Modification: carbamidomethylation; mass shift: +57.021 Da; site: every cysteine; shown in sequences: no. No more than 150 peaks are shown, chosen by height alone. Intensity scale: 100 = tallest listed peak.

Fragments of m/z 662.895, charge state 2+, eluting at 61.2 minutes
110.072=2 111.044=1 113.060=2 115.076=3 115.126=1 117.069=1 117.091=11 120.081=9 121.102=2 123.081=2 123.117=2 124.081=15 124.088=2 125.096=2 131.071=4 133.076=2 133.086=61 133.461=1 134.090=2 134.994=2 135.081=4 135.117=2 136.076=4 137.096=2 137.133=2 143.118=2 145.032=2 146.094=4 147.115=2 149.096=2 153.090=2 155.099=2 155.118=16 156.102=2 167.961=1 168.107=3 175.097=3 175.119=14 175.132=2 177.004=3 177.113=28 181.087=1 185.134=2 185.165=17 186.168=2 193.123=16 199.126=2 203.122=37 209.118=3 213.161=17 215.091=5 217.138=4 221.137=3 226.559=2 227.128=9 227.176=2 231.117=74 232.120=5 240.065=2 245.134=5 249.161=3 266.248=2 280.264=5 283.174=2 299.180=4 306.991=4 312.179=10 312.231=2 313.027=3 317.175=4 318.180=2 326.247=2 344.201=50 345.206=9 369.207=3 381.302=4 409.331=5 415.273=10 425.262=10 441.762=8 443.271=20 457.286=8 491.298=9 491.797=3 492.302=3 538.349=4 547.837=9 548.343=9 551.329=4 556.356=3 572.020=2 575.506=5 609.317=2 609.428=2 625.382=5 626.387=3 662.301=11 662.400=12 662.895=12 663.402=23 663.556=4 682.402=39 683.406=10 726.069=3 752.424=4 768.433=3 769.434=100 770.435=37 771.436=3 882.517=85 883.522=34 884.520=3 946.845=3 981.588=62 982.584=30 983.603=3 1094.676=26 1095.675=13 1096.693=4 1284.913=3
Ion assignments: y7 (769.434); y8 (882.517); b2 (231.117); y9 (981.588); b3 (344.201); y6 (682.402); y7 M+1 (770.435); a2 (203.122); y8 M+1 (883.522); y9 M+1 (982.584); y10 (1094.676); b4 (443.271); int. IV (213.161); int. IV-CO (185.165); y1 (175.119); y10 M+1 (1095.675); p++ (662.895); y6 M+1 (683.406); a4 (415.273); y2 (312.179); y3 (425.262); b3 M+1 (345.206); y10++ M+1 (548.343); y10++ (547.837); y9++ (491.298); y8++ (441.762); int. MIVL (457.286); b2 M+1 (232.120); y5 (625.382); int. MI (245.134); int. MI-CO (217.138); y4 (538.349); y7 M+2 (771.436); y8 M+2 (884.520); y9++ M+1 (491.797); y5 M+1 (626.387); b5 (556.356); int. IVL (326.247); int. IV-CO M+1 (186.168); int. LL (227.176); Imm-H (110.072)
Candidate peptides:
1) VMIVLSGSLLHR: confident
Elemental formula: C59H105N17O15S
Share of listed intensity explained: 67%
Protein: Carbohydrate sulfotransferase 12 (CHST12, Q9NRB3)
Protein positions: 181-192
Species: Homo sapiens
Stretches of unproven order: V1-M2

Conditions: The biological source of the sample is Homo sapiens. Protease used: trypsin. How were the ions fragmented? By HCD.